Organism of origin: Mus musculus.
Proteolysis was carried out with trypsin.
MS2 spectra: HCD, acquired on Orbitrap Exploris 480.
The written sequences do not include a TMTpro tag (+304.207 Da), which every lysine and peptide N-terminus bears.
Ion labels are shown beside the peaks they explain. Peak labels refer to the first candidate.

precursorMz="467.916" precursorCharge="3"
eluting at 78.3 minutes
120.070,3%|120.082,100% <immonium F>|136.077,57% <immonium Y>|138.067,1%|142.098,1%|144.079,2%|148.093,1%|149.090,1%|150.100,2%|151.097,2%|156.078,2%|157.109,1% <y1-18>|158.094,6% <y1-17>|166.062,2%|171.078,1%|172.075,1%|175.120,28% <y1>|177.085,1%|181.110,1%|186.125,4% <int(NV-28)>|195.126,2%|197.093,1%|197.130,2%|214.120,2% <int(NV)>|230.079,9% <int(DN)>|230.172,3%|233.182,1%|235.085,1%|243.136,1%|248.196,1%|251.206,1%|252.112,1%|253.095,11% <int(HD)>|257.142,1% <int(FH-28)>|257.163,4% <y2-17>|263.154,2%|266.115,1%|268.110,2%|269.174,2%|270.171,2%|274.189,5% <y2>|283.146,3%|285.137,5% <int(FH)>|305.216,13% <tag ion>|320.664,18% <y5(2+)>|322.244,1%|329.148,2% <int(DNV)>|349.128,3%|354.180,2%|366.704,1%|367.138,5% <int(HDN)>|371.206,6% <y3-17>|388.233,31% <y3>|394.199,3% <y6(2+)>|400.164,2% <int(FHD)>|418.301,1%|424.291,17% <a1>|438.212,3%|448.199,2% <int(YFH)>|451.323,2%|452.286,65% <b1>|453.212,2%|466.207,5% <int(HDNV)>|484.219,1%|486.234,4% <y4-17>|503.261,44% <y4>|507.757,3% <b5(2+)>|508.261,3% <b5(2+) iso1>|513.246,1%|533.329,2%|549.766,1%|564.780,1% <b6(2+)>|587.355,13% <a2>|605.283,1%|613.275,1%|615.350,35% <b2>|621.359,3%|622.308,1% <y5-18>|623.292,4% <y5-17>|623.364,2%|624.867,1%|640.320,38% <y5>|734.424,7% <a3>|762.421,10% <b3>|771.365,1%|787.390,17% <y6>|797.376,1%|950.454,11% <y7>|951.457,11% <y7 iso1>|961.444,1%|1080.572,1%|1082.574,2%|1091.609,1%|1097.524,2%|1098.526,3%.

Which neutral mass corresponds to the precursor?
M = (m/z − 1.00728) × 3 = 1400.726 Da.

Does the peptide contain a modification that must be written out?
No modifications to list.

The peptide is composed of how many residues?
8 residues long.

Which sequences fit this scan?
FYFHDNVR
Reliability: 99%

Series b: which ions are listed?
b1, b2, b3, b5 and b6.

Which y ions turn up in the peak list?
y1, y2, y3, y4, y5, y6 and y7.

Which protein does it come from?
Ran-binding protein 6 (Ranbp6, Q8BIV3), residues 721 to 728.